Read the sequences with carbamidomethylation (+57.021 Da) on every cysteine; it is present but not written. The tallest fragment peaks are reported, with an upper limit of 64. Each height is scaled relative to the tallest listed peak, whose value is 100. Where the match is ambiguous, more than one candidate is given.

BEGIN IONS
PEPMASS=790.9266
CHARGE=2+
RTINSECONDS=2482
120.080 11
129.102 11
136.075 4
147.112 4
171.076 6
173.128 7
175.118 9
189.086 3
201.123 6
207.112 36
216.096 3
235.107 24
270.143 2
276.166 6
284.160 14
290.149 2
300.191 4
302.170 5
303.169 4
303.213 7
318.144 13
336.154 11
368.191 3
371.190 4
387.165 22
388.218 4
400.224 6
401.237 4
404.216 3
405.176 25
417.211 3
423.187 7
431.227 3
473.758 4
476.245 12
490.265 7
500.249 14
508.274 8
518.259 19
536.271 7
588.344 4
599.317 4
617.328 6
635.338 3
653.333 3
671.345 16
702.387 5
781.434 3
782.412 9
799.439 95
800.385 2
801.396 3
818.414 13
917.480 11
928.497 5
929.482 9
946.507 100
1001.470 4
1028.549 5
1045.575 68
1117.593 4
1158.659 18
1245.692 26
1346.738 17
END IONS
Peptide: SFTSLVFPNGVERK
P(correct): 99%
Also possible: nothing close
Molecular formula: C72H113N19O21 | Precursor error: +1.8 ppm | Explained intensity: 80% | Cleavages seen: 10 of 13 | From protein: Titin (TTN, Q8WZ42) | Residues: 32008-32021 | Order not fixed by the main ion series: S1-F2, G10-E12
Ion assignments:
- 147.11: y1
- 303.21: y2
- 588.34: y5
- 702.39: y6
- 799.44: y7
- 400.22: y7++
- 946.51: y8
- 473.76: y8++
- 1045.58: y9
- 1158.66: y10
- 1245.69: y11
- 1346.74: y12
- 235.11: b2
- 336.15: b3
- 423.19: b4
- 536.27: b5
- 635.34: b6
- 782.41: b7
- 129.10: y1-H2O
- 781.43: y7-H2O
- 928.50: y8-H2O
- 929.48: y8-NH3
- 1028.55: y9-NH3
- 318.14: b3-H2O
- 405.18: b4-H2O
- 518.26: b5-H2O
- 617.33: b6-H2O
- 207.11: a2
- 508.27: a5
- 171.08: internal TS-H2O
- 173.13: internal SL-CO
- 189.09: internal TS
- 201.12: internal SL
- 284.16: internal TSL-H2O
- 300.19: internal SLV
- 302.17: internal TSL
- 368.19: internal PNGV
- 401.24: internal TSLV
- 653.33: internal PNGVER
- 120.08: immonium F

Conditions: The sample was obtained from Homo sapiens. Sample details: clinical group: histologically normal; time: fetal; material: heart; extract: basic reversed-phase peptide fractionation; method: basic reversed-phase fractionation, LTQ Orbitrap Elite; fraction: 17. The enzyme used for digestion was trypsin. These are HCD spectra.